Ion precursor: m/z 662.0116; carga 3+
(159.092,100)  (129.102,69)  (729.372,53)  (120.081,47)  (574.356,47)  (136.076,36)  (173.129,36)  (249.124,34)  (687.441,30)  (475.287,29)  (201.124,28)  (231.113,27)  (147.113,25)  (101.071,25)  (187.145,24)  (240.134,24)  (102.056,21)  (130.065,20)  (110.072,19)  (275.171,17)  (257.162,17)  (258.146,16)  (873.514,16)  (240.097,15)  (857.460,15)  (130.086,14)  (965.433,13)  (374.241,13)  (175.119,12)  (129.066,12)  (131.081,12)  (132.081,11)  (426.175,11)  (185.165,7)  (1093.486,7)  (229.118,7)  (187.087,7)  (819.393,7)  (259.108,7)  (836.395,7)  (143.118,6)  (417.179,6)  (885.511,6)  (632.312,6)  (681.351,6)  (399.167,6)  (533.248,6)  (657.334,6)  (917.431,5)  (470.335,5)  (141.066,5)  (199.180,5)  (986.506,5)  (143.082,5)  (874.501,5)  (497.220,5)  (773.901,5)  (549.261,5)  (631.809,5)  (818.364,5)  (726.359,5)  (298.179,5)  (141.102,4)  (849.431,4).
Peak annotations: 101.071 [Imm-Q], 102.056 [a1], 120.081 [Imm-F], 129.102 [y1-18], 130.086 [y1-17], 136.076 [Imm-Y], 147.113 [y1], 159.092 [Imm-W], 173.129 [int(VT-28)], 201.124 [int(VT)], 249.124 [a2], 257.162 [y2-18], 258.146 [y2-17], 259.108 [b2-18], 275.171 [y2], 374.241 [y3], 417.179 [b4-18], 475.287 [y4], 574.356 [y5], 687.441 [y6], 836.395 [b7-18], 873.514 [y7], 965.433 [b8-18], 1093.486 [b9-18]
Peptide call: EFGTQKYEQWIVTVQK, 0.90
Formula: C92H138N22O27; Calculated mass: 1983.0102 Da; Matched intensity: 62%; Protein: Antiviral innate immune response receptor RIG-I (RIGI, O95786); Residues the ladder does not order: E1-Q9

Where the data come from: Taxonomy: Homo sapiens. Sample details: material: peripheral blood mononuclear cells; treatment: inflammatory stimulation plus dexamethasone; extract: cytoplasmic proteins. Protease for the digest: trypsin. The technique used to fragment the peptides was HCD.